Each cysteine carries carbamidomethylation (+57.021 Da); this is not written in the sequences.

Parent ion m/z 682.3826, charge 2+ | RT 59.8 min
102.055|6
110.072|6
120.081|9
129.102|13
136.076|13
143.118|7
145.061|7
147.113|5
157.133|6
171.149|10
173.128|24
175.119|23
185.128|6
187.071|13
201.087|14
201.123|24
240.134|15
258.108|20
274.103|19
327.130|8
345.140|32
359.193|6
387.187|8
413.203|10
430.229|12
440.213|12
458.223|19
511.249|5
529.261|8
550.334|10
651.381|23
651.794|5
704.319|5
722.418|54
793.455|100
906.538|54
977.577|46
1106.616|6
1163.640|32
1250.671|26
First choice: ISGEALAATYLVR (prob. 0.99)
Formula: C61H102N16O19
Theoretical neutral mass: 1362.7507 Da
Error: -0.0 ppm
Order taken from the database: Y10-V12
Interpreted peaks:
102.055|6 immonium E
110.072|6 unknown
120.081|9 unknown
129.102|13 unknown
136.076|13 immonium Y
143.118|7 unknown
145.061|7 int. SG
147.113|5 unknown
157.133|6 int. AL-CO
171.149|10 unknown
173.128|24 a2
175.119|23 y1
185.128|6 int. AL
187.071|13 int. GE
201.087|14 int. EA
201.123|24 b2
240.134|15 b3-H2O
258.108|20 int. GEA
274.103|19 int. SGE
327.130|8 unknown
345.140|32 int. SGEA
359.193|6 a4
387.187|8 b4
413.203|10 unknown
430.229|12 a5
440.213|12 b5-H2O
458.223|19 b5
511.249|5 unknown
529.261|8 unknown
550.334|10 y4
651.381|23 y5
651.794|5 unknown
704.319|5 unknown
722.418|54 y6
793.455|100 y7
906.538|54 y8
977.577|46 y9
1106.616|6 y10
1163.640|32 y11
1250.671|26 y12

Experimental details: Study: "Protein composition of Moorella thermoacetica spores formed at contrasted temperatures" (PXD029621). The sample is from Moorella thermoacetica ATCC 39073. Experimental condition: strain: ATCC 39073; material: spores; treatment: sporulation at 55 °C; medium: meat liver agar; extract: total spore protein extract. Protease: trypsin. For these measurements the instrument was Exactive Plus and fragmentation was done by HCD.